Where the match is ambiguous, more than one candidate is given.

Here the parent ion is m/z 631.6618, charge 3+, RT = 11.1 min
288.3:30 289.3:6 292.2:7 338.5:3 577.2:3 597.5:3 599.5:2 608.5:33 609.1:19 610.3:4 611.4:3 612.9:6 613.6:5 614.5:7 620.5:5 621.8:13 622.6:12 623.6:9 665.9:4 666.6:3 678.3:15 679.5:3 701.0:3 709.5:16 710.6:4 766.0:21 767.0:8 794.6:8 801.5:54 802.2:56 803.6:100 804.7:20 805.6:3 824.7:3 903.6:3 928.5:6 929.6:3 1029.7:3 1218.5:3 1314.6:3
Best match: YKALSDPSQLDSGKDLR - secure, 99%
PTMs: none
Elemental formula: C81H133N23O29
Precursor mass error: -0.2 ppm
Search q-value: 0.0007
From protein: Heat shock protein 90 (LEL_10053, A0A168ATP8)
Position in protein: 46-62
Order not fixed by the main ion series: Y1-K2, P7-Q9, L10-D11, S12-D15, L16-R17
Peak annotations:
y2: 288.3
b2: 292.2
y11-18^2: 599.5
y11^2: 608.5
y12^2: 665.9
b6: 678.3
b6 iso1: 679.5
y13^2: 709.5
y14^2: 766.0
b15-18^2: 794.6
y15^2: 801.5
b15^2: 803.6
y8: 903.6
b11: 1218.5

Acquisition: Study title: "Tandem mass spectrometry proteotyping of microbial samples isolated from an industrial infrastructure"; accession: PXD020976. Enzyme: trypsin. Data were collected on LTQ Orbitrap. Low-resolution MS/MS; allow 0.5 m/z on fragment masses.